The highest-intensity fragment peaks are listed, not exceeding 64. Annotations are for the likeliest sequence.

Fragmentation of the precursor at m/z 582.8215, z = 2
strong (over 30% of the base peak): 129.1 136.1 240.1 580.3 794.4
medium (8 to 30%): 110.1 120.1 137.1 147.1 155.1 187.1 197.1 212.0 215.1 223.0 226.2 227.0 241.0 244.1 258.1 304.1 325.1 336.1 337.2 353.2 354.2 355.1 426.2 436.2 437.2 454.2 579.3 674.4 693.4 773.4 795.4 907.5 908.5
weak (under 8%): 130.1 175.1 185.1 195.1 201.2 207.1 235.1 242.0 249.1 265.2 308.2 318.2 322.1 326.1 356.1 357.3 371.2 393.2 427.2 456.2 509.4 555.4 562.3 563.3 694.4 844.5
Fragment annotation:
ion	m/z
y1	155.1
y2	226.2
b2-18	240.1
b2	258.1
y3-18	336.1
y3-17	337.2
b3-18	353.2
y3	354.2
b3	371.2
b4-18	454.2
y5-18	562.3
y5-17	563.3
y5	580.3
y6	693.4
y6 isotope	694.4
y7	794.4
y7 isotope	795.4
y8	907.5
y8 isotope	908.5
Candidate: EQITLPEQAK(+8) (0.99)
Mods: a heavy SILAC label on K10; Calculated mass: 1163.6278 Da; Protein's organism: Homo sapiens; Measured neutral mass: 1163.628 Da; Residues whose order the peaks leave open: E1-Q2, P6-E7

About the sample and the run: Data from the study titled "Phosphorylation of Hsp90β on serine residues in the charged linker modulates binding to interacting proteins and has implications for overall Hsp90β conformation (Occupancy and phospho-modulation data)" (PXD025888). Species: Homo sapiens. Instrument for these spectra: Orbitrap Fusion. MS2 resolution: low (0.5 m/z tolerance).